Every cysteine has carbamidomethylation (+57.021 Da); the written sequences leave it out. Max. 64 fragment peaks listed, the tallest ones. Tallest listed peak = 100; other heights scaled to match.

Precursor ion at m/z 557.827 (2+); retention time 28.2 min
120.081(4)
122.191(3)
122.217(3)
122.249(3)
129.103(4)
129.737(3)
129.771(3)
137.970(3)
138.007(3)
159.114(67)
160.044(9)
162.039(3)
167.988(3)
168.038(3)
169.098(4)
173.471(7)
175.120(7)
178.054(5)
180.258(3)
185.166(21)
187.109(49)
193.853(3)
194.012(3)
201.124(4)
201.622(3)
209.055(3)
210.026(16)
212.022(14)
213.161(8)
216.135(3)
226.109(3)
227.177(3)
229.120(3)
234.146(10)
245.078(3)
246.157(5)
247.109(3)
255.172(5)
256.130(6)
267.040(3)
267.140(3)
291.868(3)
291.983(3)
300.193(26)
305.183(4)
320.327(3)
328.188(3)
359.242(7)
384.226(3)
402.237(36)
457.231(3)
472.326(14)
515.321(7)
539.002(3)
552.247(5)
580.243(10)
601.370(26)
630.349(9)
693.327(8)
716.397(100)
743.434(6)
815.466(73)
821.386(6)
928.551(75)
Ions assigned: y1 = 175.120, y2 = 246.157, y3 = 359.242, y4 = 472.326, y5 = 601.370, y6 = 716.397, y7 = 815.466, y8 = 928.551, b2 = 187.109, b3 = 300.193, b2-H2O = 169.098, a2 = 159.114, internal VL-CO = 185.166, internal VL = 213.161, internal IL = 227.177, internal DE = 245.078, internal LVD = 328.188, internal LVDE = 457.231
Candidate: SVLVDEILAR - 99%
Elemental formula: C49H87N13O16
Calculated mass: 1113.6394 Da
Cleavages seen: 8 of 9
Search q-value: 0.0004
Precursor neutral mass: 1113.639 Da
Residues whose order the peaks leave open: S1-V2

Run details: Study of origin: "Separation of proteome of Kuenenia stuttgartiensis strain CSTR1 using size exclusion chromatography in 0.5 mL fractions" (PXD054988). Sample from Candidatus Kuenenia stuttgartensis. The protease used was trypsin. The instrument in this experiment was Orbitrap Fusion; ions were fragmented by HCD.